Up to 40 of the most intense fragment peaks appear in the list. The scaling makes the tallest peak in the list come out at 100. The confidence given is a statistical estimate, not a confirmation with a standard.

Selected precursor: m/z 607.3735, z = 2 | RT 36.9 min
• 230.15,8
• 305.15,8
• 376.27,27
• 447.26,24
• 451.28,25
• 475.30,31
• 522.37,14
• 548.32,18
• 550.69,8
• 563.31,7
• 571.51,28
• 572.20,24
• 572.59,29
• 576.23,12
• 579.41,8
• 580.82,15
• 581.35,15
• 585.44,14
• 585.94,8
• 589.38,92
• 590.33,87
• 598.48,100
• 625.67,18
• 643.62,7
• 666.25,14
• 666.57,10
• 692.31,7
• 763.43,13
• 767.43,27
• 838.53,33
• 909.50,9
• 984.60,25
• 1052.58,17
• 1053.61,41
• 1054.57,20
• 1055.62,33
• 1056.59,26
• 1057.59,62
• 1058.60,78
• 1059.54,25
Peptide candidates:
1. [+304.2071]-AATGSAK[+304.2071] (prob. 99%)
Mods: a TMTpro tag on the N-terminus and a TMTpro tag on K7; Molecular formula: C40[13C]14H94N10[15N]4O16; Precursor error: +0.1 ppm; Explained intensity: 28%; Measured neutral mass: 1212.732 Da; Residues whose order the peaks leave open: G4-S5
Annotation: 598.48 -> parent-H2O++ | 838.53 -> y6+ | 767.43 -> y5+ | 376.27 -> b1+ | 451.28 -> y1+ | 447.26 -> b2+ | 548.32 -> b3+ | 522.37 -> y2+ | 666.25 -> y4+ | 763.43 -> b6+ | 692.31 -> b5+

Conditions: Sample: Streptomyces formicae. The digesting enzyme was trypsin. Tandem mass spectra were obtained on Orbitrap Eclipse by means of CID fragmentation. MS2 resolution: low (0.5 m/z tolerance).